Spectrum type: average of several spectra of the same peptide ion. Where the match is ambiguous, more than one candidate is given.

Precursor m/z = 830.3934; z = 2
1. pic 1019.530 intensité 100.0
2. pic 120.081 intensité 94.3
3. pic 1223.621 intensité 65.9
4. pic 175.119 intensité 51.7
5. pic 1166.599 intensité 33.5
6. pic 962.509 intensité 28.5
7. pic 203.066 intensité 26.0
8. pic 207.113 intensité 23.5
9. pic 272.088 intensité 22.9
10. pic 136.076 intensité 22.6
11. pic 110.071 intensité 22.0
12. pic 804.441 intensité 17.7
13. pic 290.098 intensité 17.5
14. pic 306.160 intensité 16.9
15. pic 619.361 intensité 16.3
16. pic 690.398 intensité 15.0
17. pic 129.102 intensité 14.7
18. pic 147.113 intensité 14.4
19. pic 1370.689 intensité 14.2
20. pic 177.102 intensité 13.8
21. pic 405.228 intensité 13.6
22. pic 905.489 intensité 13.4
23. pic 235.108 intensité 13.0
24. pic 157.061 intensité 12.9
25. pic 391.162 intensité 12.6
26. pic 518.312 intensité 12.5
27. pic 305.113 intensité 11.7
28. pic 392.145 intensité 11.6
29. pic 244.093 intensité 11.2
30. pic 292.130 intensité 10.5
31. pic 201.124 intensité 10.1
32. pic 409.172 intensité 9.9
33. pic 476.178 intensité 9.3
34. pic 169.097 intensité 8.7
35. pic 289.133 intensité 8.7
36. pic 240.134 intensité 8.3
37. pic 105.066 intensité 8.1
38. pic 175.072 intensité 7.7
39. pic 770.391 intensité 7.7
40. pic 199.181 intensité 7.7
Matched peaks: 175.119 (y1), 306.160 (y2), 405.228 (y3), 518.312 (y4), 619.361 (y5), 690.398 (y6), 804.441 (y7), 905.489 (y8), 962.509 (y9), 1019.530 (y10), 1166.599 (y11), 1223.621 (y12), 1370.689 (y13), 203.066 (b2), 290.098 (b3), 289.133 (y2-NH3), 272.088 (b3-H2O), 476.178 (b5-H2O), 175.072 (a2), 207.113 (internal SF-CO), 235.108 (internal SF), 292.130 (internal SFG), 120.081 (imm. F)
Top hit: SN[+0.9840]SFGFGGTNATLVMR, 99%
Modified residues: deamidation on N2 | Theoretical neutral mass: 1658.7723 Da | Share of listed intensity explained: 75% | Bonds covered: 14 of 15 | Taxon: Escherichia coli | Order not shown by the fragments: S1-N2

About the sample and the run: The sample was obtained from Escherichia coli. Ions fragmented via HCD.